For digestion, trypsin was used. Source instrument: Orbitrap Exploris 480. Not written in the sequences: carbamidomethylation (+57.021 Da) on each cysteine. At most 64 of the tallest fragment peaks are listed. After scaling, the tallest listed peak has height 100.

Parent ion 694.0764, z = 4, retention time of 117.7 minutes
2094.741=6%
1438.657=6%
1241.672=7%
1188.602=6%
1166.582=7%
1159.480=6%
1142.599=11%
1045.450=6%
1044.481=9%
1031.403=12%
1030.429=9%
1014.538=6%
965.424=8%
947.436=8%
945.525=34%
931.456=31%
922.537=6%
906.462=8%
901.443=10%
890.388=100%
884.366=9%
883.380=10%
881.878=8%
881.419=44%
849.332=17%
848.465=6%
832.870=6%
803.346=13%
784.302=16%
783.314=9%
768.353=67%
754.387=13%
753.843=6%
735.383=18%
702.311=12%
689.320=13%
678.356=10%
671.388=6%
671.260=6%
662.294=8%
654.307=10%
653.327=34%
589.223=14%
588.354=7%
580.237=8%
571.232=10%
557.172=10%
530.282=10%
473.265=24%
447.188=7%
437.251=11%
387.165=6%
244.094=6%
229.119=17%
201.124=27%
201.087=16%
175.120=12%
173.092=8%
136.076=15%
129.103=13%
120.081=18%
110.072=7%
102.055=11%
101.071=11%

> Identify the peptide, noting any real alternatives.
{"RDDSDLTKPFSDETGDIIDSEVYR": 0.99}

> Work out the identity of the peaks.
102.055 -> imm(E) | 120.081 -> imm(F) | 136.076 -> imm(Y) | 175.120 -> y1 | 201.124 -> int. DL-CO | 229.119 -> int. DL | 387.165 -> b3 | 437.251 -> y3 | 447.188 -> int. PFSD | 589.223 -> b5 | 653.327 -> y5 | 689.320 -> b12^2 | 702.311 -> b6 | 753.843 -> b13^2 | 768.353 -> y6 | 803.346 -> b7 | 832.870 -> b15^2 | 881.878 -> b16-NH3^2 | 890.388 -> b16^2 | 931.456 -> b8 | 1166.582 -> y10

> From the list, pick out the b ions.
b3, b5, b6, b7, b8, b12, b13, b15 and b16.